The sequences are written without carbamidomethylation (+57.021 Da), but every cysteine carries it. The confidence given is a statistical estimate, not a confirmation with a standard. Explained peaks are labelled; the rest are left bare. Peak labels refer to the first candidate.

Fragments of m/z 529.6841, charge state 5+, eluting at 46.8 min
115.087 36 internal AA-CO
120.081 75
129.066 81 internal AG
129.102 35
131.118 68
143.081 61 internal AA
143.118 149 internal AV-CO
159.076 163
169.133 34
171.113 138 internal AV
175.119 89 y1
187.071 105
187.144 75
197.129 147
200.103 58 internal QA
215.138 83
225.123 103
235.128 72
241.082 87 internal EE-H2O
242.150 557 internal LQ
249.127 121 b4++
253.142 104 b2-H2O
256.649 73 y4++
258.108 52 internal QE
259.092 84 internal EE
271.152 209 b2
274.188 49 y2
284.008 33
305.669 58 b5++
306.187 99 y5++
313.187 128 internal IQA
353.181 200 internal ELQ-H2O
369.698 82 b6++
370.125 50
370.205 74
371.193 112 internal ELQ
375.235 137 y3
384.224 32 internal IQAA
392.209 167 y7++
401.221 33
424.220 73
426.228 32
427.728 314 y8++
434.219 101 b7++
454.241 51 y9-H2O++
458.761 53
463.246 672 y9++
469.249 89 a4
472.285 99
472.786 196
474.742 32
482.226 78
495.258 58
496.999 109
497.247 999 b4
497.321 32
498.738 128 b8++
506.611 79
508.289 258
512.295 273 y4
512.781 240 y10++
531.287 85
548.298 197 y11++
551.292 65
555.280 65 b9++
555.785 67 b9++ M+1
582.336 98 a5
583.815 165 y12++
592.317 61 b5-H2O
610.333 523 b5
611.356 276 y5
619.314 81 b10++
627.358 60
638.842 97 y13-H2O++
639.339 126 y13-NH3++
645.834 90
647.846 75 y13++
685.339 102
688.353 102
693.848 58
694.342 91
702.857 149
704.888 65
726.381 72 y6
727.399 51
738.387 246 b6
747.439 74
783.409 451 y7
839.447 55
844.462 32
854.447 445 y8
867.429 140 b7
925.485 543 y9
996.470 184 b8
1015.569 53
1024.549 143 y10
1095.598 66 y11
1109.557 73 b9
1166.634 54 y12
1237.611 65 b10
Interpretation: RNPELQEELQIQAAVAAGDVHTVR
Probability: 99%
Intensity explained: 75%; Cleavages seen: 21 of 23; Protein match: Ankyrin repeat and SOCS box protein 7 (ASB7, Q9H672); Taxon: Homo sapiens; Measured neutral mass: 2643.384 Da; Order not fixed by the main ion series: R1-N2, P3-E4

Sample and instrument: The sample analysed here came from Homo sapiens. The proteins underwent trypsin digestion. The spectra were recorded with HCD fragmentation.